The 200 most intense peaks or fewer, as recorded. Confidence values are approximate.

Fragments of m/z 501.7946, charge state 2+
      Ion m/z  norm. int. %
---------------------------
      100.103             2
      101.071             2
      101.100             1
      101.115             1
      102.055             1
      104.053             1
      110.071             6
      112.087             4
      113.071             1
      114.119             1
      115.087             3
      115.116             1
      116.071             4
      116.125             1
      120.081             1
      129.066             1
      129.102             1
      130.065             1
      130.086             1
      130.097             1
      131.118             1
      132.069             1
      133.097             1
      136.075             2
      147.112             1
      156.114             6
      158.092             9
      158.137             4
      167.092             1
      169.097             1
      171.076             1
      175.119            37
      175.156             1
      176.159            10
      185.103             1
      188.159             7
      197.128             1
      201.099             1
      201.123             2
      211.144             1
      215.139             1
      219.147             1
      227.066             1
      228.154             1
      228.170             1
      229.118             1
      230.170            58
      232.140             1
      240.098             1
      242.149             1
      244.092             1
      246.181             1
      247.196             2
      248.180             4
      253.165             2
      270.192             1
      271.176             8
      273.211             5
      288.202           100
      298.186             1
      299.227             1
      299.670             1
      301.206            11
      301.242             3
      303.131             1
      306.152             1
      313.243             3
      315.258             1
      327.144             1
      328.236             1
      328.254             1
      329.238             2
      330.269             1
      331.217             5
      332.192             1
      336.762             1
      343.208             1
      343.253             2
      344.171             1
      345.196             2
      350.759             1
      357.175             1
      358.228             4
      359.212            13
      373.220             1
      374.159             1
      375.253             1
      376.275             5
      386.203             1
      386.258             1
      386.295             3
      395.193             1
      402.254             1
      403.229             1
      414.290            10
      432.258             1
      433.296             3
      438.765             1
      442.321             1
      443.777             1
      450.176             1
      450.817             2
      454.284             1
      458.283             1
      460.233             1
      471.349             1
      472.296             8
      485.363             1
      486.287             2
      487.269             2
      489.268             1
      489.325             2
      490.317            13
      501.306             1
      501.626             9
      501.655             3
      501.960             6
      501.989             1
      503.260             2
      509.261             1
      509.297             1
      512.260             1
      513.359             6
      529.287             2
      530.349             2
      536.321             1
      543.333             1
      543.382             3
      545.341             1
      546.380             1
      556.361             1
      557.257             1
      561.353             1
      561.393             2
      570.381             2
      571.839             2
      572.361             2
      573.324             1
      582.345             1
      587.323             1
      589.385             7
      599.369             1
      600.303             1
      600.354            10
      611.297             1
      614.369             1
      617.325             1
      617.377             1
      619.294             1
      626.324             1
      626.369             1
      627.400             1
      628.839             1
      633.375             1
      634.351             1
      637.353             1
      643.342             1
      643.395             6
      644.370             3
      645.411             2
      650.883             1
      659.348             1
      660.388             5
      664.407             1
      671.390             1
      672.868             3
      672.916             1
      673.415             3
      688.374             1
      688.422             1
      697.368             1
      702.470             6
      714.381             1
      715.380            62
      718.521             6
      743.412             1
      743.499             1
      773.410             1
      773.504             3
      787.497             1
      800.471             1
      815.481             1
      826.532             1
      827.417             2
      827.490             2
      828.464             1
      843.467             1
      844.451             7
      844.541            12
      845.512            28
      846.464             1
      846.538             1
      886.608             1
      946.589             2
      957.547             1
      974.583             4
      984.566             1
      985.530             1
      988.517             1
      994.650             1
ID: [TMT6plex]-EAGIDIR
Posterior probability: 90%
Modifications: a TMT 6/10/11-plex tag on the N-terminus | Mass error: +3.8 ppm | Intensity explained: 48% | Bonds covered: 5 of 6 | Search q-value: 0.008 | Source protein: Carbohydrate-binding/sugar hydrolysis domain-containing protein (NEMVEDRAFT_v1g81, A7T259) | Species: Nematostella vectensis | Measured neutral mass: 1001.575 Da | Residues the ladder does not order: A2-G3
Peak annotations:
m/z 288.202: y2
m/z 715.380: b5
m/z 230.170: intact tag
m/z 175.119: y1
m/z 359.212: b1
m/z 600.354: b4
m/z 158.092: y1-NH3
m/z 271.176: y2-NH3
m/z 331.217: a1
m/z 112.087: immonium R-NH3
m/z 644.370: y6
m/z 201.123: internal-ID-CO
m/z 572.361: a4
m/z 101.071: internal-AG-CO
m/z 487.269: b3
m/z 357.175: internal-AGID
m/z 828.464: b6
m/z 270.192: y2-H2O
m/z 386.203: y3-NH3
m/z 697.368: b5-H2O
m/z 402.254: a2
m/z 129.066: internal-AG
m/z 242.149: internal-AGI
m/z 403.229: y3
m/z 800.471: a6
m/z 102.055: immonium E
m/z 229.118: internal-ID
m/z 582.345: b4-H2O

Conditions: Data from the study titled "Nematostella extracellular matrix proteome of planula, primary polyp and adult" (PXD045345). The sample under study is from Nematostella vectensis. The sample: material: decellularized mesoglea (extracellular matrix). Peptides were produced with trypsin as the protease. Recorded on Q Exactive.